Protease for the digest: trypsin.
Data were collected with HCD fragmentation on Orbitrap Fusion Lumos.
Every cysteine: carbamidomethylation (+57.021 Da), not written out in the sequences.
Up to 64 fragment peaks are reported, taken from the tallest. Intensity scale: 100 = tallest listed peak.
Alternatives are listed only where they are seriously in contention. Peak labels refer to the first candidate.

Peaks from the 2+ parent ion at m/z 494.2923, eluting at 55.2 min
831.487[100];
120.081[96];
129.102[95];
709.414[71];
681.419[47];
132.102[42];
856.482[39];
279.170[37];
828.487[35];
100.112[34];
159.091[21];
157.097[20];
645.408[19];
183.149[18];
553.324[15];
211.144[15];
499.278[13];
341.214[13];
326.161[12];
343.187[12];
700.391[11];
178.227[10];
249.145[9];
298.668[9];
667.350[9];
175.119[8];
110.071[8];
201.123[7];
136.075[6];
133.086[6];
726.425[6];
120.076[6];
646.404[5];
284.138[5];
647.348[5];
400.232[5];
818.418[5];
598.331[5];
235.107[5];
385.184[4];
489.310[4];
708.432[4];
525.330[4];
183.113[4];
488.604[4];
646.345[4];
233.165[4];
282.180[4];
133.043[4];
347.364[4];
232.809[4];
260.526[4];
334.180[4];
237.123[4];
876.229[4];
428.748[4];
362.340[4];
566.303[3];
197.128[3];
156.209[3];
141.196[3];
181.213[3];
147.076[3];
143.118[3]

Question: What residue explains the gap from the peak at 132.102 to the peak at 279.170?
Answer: That is a gap of 147.068, so it matches phenylalanine (F) (residue mass 147.068).

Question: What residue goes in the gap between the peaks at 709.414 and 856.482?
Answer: Subtraction gives 147.068, which matches the residue mass of phenylalanine (F) (147.068).

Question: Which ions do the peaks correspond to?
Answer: F immonium = 120.081; a2 = 129.102; y1 = 132.102; b2 = 157.097; W immonium = 159.091; internal PI-CO = 183.149; internal PI = 211.144; y2 = 279.170; b5^2+ = 298.668; internal WR = 343.187; b7^2+ = 428.748; y4 = 489.310; b4 = 499.278; internal WRPI = 553.324; y5 = 645.408; a6 = 681.419; b6 = 709.414; a7 = 828.487; y6 = 831.487; b7 = 856.482

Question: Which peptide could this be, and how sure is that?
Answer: {"GVWRPIFL": "confident"}

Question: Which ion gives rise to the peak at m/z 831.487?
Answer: The ion observed at m/z 831.487 is y6. It represents the last 6 residues (WRPIFL), charge 1+.

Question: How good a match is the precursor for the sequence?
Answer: Referenced to the computed m/z of 494.2924, the error is -0.1 ppm.

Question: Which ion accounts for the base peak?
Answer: The peak at m/z 831.487 is the ion y6, which here means the last 6 residues (WRPIFL), charge 1+.